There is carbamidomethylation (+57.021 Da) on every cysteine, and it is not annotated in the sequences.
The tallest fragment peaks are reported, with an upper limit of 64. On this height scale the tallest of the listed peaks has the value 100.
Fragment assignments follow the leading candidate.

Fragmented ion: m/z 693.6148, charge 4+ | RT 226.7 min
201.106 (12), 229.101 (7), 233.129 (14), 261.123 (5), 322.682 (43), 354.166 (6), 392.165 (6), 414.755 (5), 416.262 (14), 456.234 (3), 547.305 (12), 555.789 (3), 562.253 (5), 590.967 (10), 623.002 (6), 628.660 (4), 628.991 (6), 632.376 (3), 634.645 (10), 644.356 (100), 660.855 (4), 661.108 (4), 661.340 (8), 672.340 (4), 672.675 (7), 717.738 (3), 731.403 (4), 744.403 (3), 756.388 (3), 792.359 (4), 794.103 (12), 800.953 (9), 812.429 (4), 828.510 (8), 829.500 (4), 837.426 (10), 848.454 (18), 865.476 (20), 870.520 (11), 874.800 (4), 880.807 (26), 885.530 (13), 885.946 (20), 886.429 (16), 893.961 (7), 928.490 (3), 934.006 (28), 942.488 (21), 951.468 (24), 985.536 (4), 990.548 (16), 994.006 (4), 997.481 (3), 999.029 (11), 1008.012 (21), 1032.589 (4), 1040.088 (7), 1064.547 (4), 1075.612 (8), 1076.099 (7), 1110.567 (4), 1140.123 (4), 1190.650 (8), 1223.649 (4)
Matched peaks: 416.262 (y4), 547.305 (y5 +M), 644.356 (y6 +P), 322.682 (y6(2+)), 870.520 (y8 +LI), 744.403 (y13(2+)), 800.953 (y14(2+) +I), 865.476 (y15(2+) +E), 934.006 (y16(2+) +H), 623.002 (y16(3+)), 990.548 (y17(2+) +I), 1040.088 (y18(2+) +V), 1075.612 (y19(2+) +A), 1140.123 (y20(2+) +E), 1190.650 (y21(2+) +T), 794.103 (y21(3+)), 848.454 (y22(3+) +Y), 880.807 (y23(3+) +P), 660.855 (y23(4+)), 229.101 (b2 +MP), 392.165 (b3 +Y), 792.359 (b7), 893.961 (b15(2+)), 951.468 (b16(2+) +D), 634.645 (b16(3+)), 1008.012 (b17(2+) +L), 672.340 (b17(3+)), 1064.547 (b18(2+) +I), 201.106 (a2), 233.129 (internal-PY-CO), 261.123 (internal-PY), 562.253 (internal-PYTEA), 661.108 (y23(4+) isotope), 672.675 (b17(3+) isotope)
Putative peptide: MPYTEAVIHEIQRFADLIPMGLAR (very strong)
Mods: none
Calculated mass: 2770.4299 Da
Error: +0.1 ppm
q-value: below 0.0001
Species: Mus musculus

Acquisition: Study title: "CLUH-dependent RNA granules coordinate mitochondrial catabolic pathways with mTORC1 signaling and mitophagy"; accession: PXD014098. The sample was obtained from Mus musculus. Sample details: material: primary hepatocytes; genotype: liver-specific Cluh knockout. Digested with trypsin. Recorded with HCD fragmentation (instrument: Q Exactive).